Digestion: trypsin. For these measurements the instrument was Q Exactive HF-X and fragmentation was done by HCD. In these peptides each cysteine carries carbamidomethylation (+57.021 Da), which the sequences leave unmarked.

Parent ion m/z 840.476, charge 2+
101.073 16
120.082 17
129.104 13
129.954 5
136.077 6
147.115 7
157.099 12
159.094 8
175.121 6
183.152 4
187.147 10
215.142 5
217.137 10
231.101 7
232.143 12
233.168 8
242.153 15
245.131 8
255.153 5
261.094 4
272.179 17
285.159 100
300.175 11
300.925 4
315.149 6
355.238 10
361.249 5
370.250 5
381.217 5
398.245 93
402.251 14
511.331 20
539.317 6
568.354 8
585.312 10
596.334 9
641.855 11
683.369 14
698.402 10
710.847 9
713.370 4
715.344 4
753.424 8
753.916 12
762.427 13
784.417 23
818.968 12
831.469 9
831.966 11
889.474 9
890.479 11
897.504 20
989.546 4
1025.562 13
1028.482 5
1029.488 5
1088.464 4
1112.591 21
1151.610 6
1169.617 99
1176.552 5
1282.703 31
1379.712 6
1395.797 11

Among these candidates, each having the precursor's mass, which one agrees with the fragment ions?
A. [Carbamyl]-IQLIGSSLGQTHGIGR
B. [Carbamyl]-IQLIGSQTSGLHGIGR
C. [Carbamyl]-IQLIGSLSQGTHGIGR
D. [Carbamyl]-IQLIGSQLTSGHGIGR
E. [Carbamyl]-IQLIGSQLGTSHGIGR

Answer: D ([Carbamyl]-IQLIGSQLTSGHGIGR).

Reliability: 0.90
Labelled peaks: 101.073 = immonium Q | 129.104 = a_1 | 157.099 = b_1 | 175.121 = y_1 | 187.147 = int(LT-CO) | 215.142 = int(LT) | 232.143 = y_2 | 242.153 = int(QL) | 285.159 = b_2 | 355.238 = int(QLI) | 370.250 = a_3 | 381.217 = b_3-NH3 | 398.245 = b_3 | 402.251 = y_4 | 511.331 = b_4 | 539.317 = y_5 | 568.354 = b_5 | 585.312 = y_12^2 | 596.334 = y_6 | 641.855 = y_13^2 | 683.369 = y_7 | 698.402 = y_14^2 | 753.424 = y_15-H2O^2 | 753.916 = y_15-NH3^2 | 762.427 = y_15^2 | 784.417 = y_8 | 831.469 = parent-H2O^2 | 831.966 = parent-NH3^2 | 897.504 = y_9 | 1025.562 = y_10 | 1112.591 = y_11 | 1151.610 = y_12-H2O | 1169.617 = y_12 | 1282.703 = y_13 | 1395.797 = y_14